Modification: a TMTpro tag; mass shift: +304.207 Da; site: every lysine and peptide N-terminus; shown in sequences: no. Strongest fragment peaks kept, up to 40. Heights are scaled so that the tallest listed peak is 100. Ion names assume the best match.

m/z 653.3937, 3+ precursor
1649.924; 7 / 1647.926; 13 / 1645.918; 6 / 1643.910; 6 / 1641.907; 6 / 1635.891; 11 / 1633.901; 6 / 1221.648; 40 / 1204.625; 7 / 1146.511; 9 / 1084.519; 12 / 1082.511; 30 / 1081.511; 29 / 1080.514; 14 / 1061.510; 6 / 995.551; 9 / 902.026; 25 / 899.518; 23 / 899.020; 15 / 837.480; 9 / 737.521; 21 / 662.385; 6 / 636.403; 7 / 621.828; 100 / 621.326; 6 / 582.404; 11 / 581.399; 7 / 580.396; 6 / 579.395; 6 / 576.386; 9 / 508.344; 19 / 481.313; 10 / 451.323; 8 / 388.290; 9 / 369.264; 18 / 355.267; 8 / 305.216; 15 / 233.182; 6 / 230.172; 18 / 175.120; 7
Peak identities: 451.323: y1 +K, 508.344: y2 +G, 636.403: y3 +Q, 837.480: y5 +SN, 995.551: y7 +GT, 1221.648: y9 +PE, 737.521: b1 +K, 369.264: b1++, 1204.625: y9-NH3, 305.216: intact tag
Likeliest peptide: KPEGTSNQGK (near certain)
Modified residues: only the fixed ones
Formula: C66[13C]21H147N17[15N]6O26
Monoisotopic mass: 1957.1414 Da
Backbone bonds with an ion: 6 of 9
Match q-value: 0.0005
Protein match: Ribosome-binding protein 1 (Rrbp1, Q99PL5)
Precursor neutral mass: 1957.159 Da

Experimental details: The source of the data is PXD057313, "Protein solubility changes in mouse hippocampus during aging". organism=Mus musculus. Sample conditions: run type: fraction series; material: hippocampus; fraction: 6. For digestion, trypsin was used. The instrument was Orbitrap Exploris 480, and the fragmentation method was HCD.